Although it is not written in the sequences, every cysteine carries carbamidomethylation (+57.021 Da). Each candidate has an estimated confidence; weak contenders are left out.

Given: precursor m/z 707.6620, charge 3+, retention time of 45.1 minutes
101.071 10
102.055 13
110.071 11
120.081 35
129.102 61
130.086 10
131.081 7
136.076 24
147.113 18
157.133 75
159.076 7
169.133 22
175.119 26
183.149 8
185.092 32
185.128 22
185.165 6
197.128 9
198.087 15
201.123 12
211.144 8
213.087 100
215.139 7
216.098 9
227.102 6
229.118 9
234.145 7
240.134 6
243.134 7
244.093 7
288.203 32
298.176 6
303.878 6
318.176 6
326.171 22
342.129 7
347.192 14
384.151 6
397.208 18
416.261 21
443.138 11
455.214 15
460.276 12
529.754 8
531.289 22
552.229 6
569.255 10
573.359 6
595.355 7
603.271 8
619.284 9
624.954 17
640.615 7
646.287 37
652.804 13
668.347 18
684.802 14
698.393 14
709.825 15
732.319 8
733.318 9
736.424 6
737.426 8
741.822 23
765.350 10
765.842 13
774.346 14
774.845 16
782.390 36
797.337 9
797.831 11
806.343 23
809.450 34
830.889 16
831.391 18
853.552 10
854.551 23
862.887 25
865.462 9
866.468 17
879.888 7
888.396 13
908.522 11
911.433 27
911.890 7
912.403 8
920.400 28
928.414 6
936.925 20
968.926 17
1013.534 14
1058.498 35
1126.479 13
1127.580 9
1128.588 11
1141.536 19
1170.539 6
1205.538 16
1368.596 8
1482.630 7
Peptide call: ALPDIENYM[+15.9949]FENHDQLR (99%)
Modifications: oxidation on M9
Formula: C92H137N25O31S
Error: +0.4 ppm
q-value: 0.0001
Source protein: Protein unc-45 homolog B (UNC45B, Q8IWX7)
Location: 762-778
Species: Homo sapiens
Neutral mass: 2119.964 Da
Residues the ladder does not order: A1-L2
Peak identities: 101.071 [Q immonium], 102.055 [E immonium], 110.071 [H immonium], 120.081 [F immonium], 136.076 [Y immonium], 157.133 [a2], 175.119 [y1], 185.128 [b2], 288.203 [y2], 326.171 [internal LPD], 397.208 [b4], 416.261 [y3], 455.214 [internal PDIE], 529.754 [y8++], 531.289 [y4], 569.255 [internal PDIEN], 603.271 [y9++], 646.287 [y15+++], 652.804 [y10-CH4SO++], 668.347 [y5], 684.802 [y10++], 709.825 [y11-CH4SO++], 732.319 [internal PDIENY], 733.318 [y11-NH3++], 741.822 [y11++], 774.346 [y12-CH4SO++], 774.845 [y12-CH4SO++ iso1], 782.390 [y6], 797.337 [y12-H2O++], 797.831 [y12-NH3++], 806.343 [y12++], 830.889 [y13-CH4SO++], 831.391 [y13-CH4SO++ iso1], 862.887 [y13++], 888.396 [y14-CH4SO++], 911.433 [y7], 911.890 [y14-NH3++], 920.400 [y14++], 936.925 [y15-CH4SO++], 968.926 [y15++], 1058.498 [y8], 1141.536 [y9-CH4SO], 1205.538 [y9], 1368.596 [y10], 1482.630 [y11]

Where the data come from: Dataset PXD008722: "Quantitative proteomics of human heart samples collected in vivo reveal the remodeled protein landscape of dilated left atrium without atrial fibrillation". Sampled organism(s): Homo sapiens. Conditions of this sample: material: right atrium biopsy; clinical group: mitral valve regurgitation; fraction: 8. Enzyme: trypsin. These are HCD spectra acquired on Q Exactive.